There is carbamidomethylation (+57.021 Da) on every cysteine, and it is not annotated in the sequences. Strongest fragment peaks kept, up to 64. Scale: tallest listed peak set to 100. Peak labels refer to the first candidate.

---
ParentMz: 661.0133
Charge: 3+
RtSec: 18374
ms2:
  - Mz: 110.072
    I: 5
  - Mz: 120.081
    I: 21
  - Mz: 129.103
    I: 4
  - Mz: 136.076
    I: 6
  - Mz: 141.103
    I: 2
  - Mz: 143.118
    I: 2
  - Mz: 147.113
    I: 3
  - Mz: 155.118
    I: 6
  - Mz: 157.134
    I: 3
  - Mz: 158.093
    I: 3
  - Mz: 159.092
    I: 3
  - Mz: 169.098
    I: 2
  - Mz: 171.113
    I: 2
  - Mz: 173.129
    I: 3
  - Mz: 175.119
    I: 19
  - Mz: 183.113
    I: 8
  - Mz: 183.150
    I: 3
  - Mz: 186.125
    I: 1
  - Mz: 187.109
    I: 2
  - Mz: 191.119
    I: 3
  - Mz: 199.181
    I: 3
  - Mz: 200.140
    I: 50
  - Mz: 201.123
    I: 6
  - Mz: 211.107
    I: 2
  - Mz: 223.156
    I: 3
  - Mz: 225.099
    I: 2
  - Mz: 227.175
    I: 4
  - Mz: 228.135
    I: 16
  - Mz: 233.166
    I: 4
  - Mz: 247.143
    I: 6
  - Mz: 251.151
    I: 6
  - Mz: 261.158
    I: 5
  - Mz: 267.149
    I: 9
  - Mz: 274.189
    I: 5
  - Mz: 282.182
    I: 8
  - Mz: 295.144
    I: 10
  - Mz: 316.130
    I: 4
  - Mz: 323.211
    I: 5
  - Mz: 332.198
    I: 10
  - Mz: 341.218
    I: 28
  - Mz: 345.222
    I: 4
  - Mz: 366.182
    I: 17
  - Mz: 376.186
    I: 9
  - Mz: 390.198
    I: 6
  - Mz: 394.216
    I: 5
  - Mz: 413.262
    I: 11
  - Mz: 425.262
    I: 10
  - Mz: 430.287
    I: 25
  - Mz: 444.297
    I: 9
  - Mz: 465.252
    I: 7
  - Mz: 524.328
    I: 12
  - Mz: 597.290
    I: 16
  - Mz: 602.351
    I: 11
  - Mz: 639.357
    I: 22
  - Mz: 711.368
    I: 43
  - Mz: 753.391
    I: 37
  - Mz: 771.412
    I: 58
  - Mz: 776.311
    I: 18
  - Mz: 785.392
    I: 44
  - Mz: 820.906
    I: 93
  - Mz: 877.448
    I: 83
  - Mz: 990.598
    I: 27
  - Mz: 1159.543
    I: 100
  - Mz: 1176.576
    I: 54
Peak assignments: {"120.081": "immonium F", "158.093": "y1-NH3", "175.119": "y1", "199.181": "internal LL-CO", "200.140": "a2", "211.107": "b2-NH3", "227.175": "internal LL", "228.135": "b2", "247.143": "internal FV", "267.149": "internal FF-CO", "295.144": "internal FF", "323.211": "b3-H2O", "332.198": "internal LAF", "341.218": "b3", "366.182": "internal AFF", "376.186": "internal VFE", "394.216": "internal FFV", "413.262": "y3-NH3", "430.287": "y3", "465.252": "internal AFFV", "753.391": "y6-H2O", "771.412": "y6", "785.392": "y12++", "820.906": "y13++", "877.448": "y14++", "1159.543": "y9-NH3", "1176.576": "y9"}
Suggested sequence: NLLAFFVFEEPEDVRR, probability 0.90
Modified residues: none
Elemental formula: C92H137N23O26
Monoisotopic mass: 1980.0105 Da
Precursor mass error: +3.8 ppm
Matched intensity: 72%
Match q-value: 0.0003

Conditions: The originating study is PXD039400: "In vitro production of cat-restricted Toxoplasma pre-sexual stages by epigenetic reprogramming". The study covers Homo sapiens and Toxoplasma gondii RH. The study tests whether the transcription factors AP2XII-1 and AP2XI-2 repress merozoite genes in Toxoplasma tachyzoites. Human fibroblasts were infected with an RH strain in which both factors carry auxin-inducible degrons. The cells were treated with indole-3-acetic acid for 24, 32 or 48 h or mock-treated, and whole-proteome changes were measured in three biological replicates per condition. Experimental condition: strain: RH AP2XII-1 mAID / AP2XI-2 mAID; material: infected human foreskin fibroblast cells; genotype: AP2XII-1 and AP2XI-2 conditional double knockdown (auxin-inducible degron); treatment: indole-3-acetic acid (AP2 depletion); time: 48 h; medium: DMEM with 10% fetal bovine serum. Digestion: trypsin. Spectra were acquired on Q Exactive HF.